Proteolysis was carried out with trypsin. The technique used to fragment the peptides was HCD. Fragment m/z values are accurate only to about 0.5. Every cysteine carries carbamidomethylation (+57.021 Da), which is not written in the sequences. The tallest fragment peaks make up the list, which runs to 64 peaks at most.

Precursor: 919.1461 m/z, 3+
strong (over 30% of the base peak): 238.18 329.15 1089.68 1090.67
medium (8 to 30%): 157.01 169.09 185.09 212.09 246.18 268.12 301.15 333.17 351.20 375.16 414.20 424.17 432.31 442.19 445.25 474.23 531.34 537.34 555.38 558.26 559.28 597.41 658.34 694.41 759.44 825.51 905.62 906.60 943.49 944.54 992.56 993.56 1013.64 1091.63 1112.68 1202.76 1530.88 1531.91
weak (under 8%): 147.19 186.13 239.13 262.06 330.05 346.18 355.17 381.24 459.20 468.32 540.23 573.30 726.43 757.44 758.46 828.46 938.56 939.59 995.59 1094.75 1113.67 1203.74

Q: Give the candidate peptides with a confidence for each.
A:
#1 LSSPAVITDEVIPACLPSPNYVVADK (confidence 0.99)

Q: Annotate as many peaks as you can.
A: {"147.19": "y1", "333.17": "y3", "432.31": "y4", "531.34": "y5", "537.34": "b6-H2O", "555.38": "b6", "694.41": "y6", "905.62": "y8", "906.60": "y8 M+1", "992.56": "y9", "993.56": "y9 M+1", "995.59": "b10-H2O", "1013.64": "b10", "1089.68": "y10", "1090.67": "y10 M+1", "1094.75": "b11-H2O", "1112.68": "b11", "1113.67": "b11 M+1", "1202.76": "y11", "1203.74": "y11 M+1", "1530.88": "y14", "1531.91": "y14 M+1"}

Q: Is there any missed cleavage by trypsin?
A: The peptide contains none.

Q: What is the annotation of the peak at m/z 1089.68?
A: The ion at m/z 1089.68 is y10, corresponding to the last 10 residues (PSPNYVVADK), charge 1+.